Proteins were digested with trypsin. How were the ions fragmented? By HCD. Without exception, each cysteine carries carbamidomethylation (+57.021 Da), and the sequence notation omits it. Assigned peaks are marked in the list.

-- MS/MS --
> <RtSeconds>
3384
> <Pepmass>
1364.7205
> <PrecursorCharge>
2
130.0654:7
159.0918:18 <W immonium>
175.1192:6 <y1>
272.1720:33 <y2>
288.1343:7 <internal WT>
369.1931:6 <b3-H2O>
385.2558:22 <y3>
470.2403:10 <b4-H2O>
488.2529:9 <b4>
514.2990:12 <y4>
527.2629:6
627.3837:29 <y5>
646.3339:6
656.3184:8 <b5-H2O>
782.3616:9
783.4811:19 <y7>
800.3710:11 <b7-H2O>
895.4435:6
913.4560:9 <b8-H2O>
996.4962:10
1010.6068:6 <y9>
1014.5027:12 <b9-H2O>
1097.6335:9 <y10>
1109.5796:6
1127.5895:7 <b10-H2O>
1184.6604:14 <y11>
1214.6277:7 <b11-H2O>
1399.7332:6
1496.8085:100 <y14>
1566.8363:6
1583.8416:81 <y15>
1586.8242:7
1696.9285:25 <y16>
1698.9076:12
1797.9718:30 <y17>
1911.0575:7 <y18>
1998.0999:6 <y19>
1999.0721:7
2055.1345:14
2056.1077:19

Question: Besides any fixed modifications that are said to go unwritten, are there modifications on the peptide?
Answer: Modifications to report: none.

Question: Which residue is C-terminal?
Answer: Arginine [R].

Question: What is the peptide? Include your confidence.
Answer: LSWTWGSLTLSPSQSSNLGVLELPR - 99%

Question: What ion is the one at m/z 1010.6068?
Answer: The signal at m/z 1010.6068 is annotated y9: the last 9 residues (NLGVLELPR), charge 1+.

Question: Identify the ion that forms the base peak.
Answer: That's y14 at m/z 1496.8085, in other words the last 14 residues (PSQSSNLGVLELPR), charge 1+.

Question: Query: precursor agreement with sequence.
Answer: Computed m/z 1364.7189, giving +1.2 ppm error.